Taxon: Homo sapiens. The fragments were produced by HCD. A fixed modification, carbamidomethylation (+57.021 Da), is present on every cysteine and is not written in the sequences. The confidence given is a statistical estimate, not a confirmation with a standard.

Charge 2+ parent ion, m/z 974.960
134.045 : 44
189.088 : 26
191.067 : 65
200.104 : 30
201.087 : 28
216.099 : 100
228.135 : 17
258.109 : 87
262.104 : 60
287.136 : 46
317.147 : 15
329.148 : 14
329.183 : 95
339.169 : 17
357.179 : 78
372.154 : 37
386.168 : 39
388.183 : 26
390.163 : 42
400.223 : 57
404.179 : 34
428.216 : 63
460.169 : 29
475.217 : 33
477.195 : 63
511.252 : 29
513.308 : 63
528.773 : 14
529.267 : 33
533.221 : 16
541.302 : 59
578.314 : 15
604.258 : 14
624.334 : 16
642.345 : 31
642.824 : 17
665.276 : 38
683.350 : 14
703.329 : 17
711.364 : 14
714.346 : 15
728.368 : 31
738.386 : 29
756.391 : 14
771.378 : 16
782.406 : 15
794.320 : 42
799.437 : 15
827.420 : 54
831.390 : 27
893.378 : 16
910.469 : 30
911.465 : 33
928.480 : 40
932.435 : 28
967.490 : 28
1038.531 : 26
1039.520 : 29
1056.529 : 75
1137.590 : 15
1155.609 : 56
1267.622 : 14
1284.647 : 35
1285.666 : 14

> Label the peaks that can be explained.
y1: 134.05
y2: 191.07
y3: 262.10
y4: 390.16
y5: 477.20
y7: 665.28
y8: 794.32
b2: 201.09
b3: 258.11
b4: 357.18
b5: 428.22
b6: 541.30
b7: 642.35
b8: 756.39
b10: 928.48
b12: 1056.53
b13: 1155.61
b14: 1284.65
y4-18: 372.15
y5-17: 460.17
b4-18: 339.17
b7-18: 624.33
b8-18: 738.39
b10-18: 910.47
b11-18: 967.49
b12-18: 1038.53
b13-18: 1137.59
b14-17: 1267.62
a4: 329.18
a5: 400.22
a6: 513.31
ST internal: 189.09
QA internal: 200.10
TN internal: 216.10
GVA internal: 228.14
TNA internal: 287.14
TSQ internal: 317.15
TNAT internal: 388.18
STSQ internal: 404.18
b10-18 isotope: 911.47

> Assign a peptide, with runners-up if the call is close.
* AEGVALTNATGAVESTSQAGD, secure

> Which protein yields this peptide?
Protein kinase C and casein kinase substrate in neurons protein 1 (PACSIN1, Q9BY11), residues 323 to 343.

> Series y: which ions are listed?
y1, y2, y3, y4, y5, y7 and y8.

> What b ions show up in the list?
b2, b3, b4, b5, b6, b7, b8, b10, b12, b13 and b14.